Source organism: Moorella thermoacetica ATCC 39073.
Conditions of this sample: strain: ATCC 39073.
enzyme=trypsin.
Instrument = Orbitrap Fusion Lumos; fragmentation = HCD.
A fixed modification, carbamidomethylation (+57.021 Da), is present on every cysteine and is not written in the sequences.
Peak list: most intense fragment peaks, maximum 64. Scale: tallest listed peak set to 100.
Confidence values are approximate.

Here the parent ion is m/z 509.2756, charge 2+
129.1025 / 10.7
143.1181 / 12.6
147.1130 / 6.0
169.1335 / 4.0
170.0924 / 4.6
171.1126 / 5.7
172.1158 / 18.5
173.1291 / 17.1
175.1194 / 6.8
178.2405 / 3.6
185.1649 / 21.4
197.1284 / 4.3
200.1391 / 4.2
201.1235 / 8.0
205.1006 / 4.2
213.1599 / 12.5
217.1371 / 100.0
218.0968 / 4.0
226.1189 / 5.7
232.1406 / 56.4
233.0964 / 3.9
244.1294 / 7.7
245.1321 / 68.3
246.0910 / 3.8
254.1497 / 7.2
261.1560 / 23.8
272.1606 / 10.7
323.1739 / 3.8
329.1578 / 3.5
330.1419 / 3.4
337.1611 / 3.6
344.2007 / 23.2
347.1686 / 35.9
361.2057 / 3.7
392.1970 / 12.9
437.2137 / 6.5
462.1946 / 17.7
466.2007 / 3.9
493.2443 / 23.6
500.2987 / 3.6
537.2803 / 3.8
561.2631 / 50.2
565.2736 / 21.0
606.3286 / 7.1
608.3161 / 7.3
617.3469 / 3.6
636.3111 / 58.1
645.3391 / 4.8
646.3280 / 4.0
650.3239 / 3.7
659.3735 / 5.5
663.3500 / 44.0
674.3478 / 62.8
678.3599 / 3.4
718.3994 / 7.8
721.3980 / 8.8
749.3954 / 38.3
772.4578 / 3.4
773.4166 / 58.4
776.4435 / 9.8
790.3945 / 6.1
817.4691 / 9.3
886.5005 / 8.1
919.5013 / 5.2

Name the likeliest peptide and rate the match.
#1 MLVIVDN(+0.98)GR 99%

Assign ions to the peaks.
175.1194,y1
232.1406,y2
347.1686,y3
462.1946,y4
561.2631,y5
674.3478,y6
773.4166,y7
886.5005,y8
245.1321,b2
344.2007,b3
329.1578,y3-H2O
330.1419,y3-NH3
217.1371,a2
185.1649,internal LV-CO
213.1599,internal LV

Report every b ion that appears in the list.
b2 and b3.

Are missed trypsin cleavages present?
Count: 0.